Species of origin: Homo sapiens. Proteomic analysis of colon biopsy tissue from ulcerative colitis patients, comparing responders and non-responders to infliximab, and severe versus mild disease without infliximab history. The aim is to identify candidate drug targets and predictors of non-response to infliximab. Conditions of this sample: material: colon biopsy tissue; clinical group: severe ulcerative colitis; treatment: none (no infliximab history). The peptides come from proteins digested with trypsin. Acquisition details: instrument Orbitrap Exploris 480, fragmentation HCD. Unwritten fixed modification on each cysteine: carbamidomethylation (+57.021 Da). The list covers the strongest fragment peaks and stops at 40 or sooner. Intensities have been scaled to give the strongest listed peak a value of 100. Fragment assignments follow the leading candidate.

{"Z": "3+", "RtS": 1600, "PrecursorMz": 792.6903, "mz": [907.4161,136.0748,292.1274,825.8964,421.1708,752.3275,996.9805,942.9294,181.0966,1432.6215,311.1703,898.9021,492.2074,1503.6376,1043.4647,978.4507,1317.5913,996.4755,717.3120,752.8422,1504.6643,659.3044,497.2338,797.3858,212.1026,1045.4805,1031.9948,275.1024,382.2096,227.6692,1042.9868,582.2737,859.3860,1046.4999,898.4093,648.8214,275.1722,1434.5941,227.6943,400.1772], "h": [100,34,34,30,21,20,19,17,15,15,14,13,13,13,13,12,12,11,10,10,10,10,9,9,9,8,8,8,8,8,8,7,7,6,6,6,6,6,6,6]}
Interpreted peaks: y3 at 275.17 | y5 at 582.27 | y10 at 1045.48 | y13 at 1317.59 | y13++ at 659.30 | y14 at 1432.62 | y15 at 1503.64 | y15++ at 752.33 | y18++ at 907.42 | y19++ at 942.93 | y20++ at 978.45 | y21++ at 1042.99 | b2 at 292.13 | b3 at 421.17 | b4 at 492.21 | y18-H2O++ at 898.41 | y18-NH3++ at 898.90 | b2-NH3 at 275.10 | int(PN) at 212.10 | int(PNV) at 311.17 | int(APNV) at 382.21 | int(PNVAN(deam)) at 497.23 | immonium Y at 136.07
Best hit: YQEAAPNVAN(deam)NTGPHAASCFGAK 0.85
Mods: deamidation on N10 | Calculated mass: 2375.0601 Da | Cleavages seen: 10 of 22 | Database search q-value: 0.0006 | Protein match: Catenin delta-1 (CTNND1, O60716) | Position in protein: 600-622